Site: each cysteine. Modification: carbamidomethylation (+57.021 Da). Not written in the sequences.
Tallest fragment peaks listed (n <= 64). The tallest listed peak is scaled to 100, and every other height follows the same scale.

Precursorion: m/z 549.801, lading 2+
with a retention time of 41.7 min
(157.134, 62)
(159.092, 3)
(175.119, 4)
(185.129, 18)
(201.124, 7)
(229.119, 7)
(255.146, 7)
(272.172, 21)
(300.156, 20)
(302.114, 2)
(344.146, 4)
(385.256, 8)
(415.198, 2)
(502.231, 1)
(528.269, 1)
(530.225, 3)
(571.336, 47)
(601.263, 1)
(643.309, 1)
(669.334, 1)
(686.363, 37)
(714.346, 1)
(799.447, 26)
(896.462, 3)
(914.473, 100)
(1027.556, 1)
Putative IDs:
  AIDLDWIPR - almost certain, 99%
Mods: none; Elemental formula: C51H79N13O14; Share of listed intensity explained: 99%; Organism: Flavobacterium johnsoniae
Labelled peaks: {"a2": 157.13, "imm W": 159.09, "y1": 175.12, "b2": 185.13, "ID-CO internal": 201.12, "ID internal": 229.12, "y2-NH3": 255.15, "y2": 272.17, "b3": 300.16, "DW internal": 302.11, "DLD internal": 344.15, "y3": 385.26, "LDW internal": 415.20, "b5": 528.27, "DLDW internal": 530.23, "y4": 571.34, "y5-NH3": 669.33, "y5": 686.36, "b6": 714.35, "y6": 799.45, "y7-H2O": 896.46, "y7": 914.47, "y8": 1027.56}

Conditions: Species sampled: Flavobacterium johnsoniae UW101. The sample: strain: UW101; extract: SDS-PAGE gel bands, trypsin digest. Proteolytic enzyme: trypsin. Run on Orbitrap Fusion Lumos.